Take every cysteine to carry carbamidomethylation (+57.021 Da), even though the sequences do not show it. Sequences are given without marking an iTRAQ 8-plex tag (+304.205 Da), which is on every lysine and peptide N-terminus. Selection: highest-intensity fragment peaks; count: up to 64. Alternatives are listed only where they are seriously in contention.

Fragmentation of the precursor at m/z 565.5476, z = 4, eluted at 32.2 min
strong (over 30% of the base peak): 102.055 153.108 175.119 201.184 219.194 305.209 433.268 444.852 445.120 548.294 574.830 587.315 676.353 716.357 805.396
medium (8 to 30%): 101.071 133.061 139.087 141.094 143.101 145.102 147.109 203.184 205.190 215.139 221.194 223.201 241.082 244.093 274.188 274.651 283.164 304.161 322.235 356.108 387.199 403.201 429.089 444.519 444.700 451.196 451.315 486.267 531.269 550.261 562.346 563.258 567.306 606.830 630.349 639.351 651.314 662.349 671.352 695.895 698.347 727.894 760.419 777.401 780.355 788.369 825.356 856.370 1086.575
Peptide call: QDQELEKETVM[+15.9949]ER (high)
PTMs: oxidation on M11; Molecular formula: C80[13C]14H159N25[15N]2O34S; Error: -2.7 ppm; Bonds covered: 12 of 12; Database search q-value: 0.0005; Measured neutral mass: 2258.161 Da; Order not fixed by the main ion series: none
Peak assignments:
m/z 101.071: imm Q
m/z 102.055: imm E
m/z 175.119: y1
m/z 304.161: y2
m/z 305.209: intact tag
m/z 387.199: y3-CH4SO
m/z 433.268: b1
m/z 451.196: y3
m/z 486.267: y4-CH4SO
m/z 531.269: b2-NH3
m/z 548.294: b2
m/z 550.261: y4
m/z 574.830: y7-CH4SO++
m/z 587.315: y5-CH4SO
m/z 606.830: y7++
m/z 639.351: y8-CH4SO++
m/z 651.314: y5
m/z 662.349: y8-H2O++
m/z 671.352: y8++
m/z 676.353: b3
m/z 695.895: y9-CH4SO++
m/z 716.357: y6-CH4SO
m/z 727.894: y9++
m/z 777.401: a4
m/z 780.355: y6
m/z 788.369: b4-NH3
m/z 805.396: b4

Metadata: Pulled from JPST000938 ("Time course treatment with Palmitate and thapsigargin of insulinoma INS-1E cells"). Species of origin: Rattus rattus. Sample details: material: INS-1E insulinoma cells; strain: INS-1E. Protease used: trypsin. The mass spectrometer used was LTQ Orbitrap Velos, with HCD as the fragmentation method.